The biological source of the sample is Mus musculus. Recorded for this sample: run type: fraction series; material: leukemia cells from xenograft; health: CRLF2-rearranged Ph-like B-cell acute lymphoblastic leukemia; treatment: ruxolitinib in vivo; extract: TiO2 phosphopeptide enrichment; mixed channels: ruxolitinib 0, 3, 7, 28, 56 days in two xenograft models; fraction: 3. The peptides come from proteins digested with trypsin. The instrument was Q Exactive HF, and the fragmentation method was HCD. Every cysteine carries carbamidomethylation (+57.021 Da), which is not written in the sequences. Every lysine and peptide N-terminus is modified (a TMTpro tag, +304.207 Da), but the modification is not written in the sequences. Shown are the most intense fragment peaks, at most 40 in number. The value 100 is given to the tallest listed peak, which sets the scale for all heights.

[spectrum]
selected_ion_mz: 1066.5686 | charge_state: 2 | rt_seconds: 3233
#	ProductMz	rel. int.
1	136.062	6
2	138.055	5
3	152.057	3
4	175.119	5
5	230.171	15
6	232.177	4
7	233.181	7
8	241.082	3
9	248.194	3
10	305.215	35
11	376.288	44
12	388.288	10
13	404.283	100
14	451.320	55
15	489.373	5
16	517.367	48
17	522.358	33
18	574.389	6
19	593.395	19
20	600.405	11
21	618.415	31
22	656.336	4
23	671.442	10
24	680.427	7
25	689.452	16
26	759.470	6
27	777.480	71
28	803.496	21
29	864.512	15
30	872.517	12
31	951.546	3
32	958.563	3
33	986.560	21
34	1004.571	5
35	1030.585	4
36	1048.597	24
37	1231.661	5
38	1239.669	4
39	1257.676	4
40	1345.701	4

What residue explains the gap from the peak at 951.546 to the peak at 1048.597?
The gap comes to 97.051. The residue that fits is proline (P), residue mass 97.053.

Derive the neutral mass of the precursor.
The neutral mass is 2131.123 Da, from (m/z − 1.00728) × 2.

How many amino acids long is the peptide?
A total of 15 residues.

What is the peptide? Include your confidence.
VLTANS[+79.9663]NPSSPSAAK (confidence 0.98)

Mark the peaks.
cleaved tag = 305.215; a1 = 376.288; b1 = 404.283; y1 = 451.320; a2 = 489.373; b2 = 517.367; y2 = 522.358; y3 = 593.395; b3-H2O = 600.405; b3 = 618.415; b4-H2O = 671.442; y4 = 680.427; b4 = 689.452; y5-H2O = 759.470; y5 = 777.480; b5 = 803.496; y6 = 864.512; b6-H3PO4 = 872.517; y7 = 951.546; b7-H3PO4 = 986.560; y8-H2O = 1030.585; y8 = 1048.597; y10-H3PO4 = 1231.661; b10-H3PO4 = 1257.676; y11-H3PO4 = 1345.701

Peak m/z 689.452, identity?
The peak at m/z 689.452 is b4: the first 4 residues (VLTA), charge 1+.

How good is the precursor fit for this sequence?
A theoretical m/z of 1066.5658 puts the error at +2.6 ppm.